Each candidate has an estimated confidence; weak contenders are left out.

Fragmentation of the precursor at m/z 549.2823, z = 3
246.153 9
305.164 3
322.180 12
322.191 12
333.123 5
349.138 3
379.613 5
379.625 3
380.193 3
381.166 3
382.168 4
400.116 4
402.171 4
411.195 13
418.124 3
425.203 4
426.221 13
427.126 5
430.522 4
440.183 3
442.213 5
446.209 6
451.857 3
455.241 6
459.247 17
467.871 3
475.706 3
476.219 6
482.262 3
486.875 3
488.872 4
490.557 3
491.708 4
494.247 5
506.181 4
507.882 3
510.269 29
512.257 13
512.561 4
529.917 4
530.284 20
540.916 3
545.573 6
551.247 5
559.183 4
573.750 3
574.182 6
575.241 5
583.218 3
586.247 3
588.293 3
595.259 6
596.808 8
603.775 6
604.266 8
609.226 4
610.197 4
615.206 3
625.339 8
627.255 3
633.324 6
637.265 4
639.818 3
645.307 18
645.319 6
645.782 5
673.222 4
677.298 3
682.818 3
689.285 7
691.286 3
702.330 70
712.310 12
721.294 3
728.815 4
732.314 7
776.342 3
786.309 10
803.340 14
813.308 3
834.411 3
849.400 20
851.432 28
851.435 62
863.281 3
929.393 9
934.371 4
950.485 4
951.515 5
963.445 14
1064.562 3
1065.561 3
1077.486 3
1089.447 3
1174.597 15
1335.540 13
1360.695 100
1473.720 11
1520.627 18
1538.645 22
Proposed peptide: GDLPAQNVPEIHEAR
Confidence: secure, 99%
Mods: none; Molecular formula: C70H112N22O24; Monoisotopic mass: 1644.8220 Da; Bond coverage: 6 of 14; Residues the ladder does not order: G1-L3, P4-A5, Q6-V8, P9-E10, H12-E13, A14-R15
Fragment assignments: [(1360.695, "y12"), (851.435, "y7"), (510.269, "int(PAQNV)"), (1174.597, "y10-H2O"), (512.257, "y4"), (426.221, "y7^2"), (411.195, "int(PAQN)"), (246.153, "y2"), (596.808, "y10^2"), (625.339, "y5"), (494.247, "y4-H2O"), (588.293, "y10-NH3^2"), (380.193, "int(EIH)"), (834.411, "y7-NH3")]

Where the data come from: The biological material was derived from Flavobacterium johnsoniae. Sample details: medium: CYE medium. Protein digestion was performed with trypsin. Instrument for these spectra: timsTOF Pro.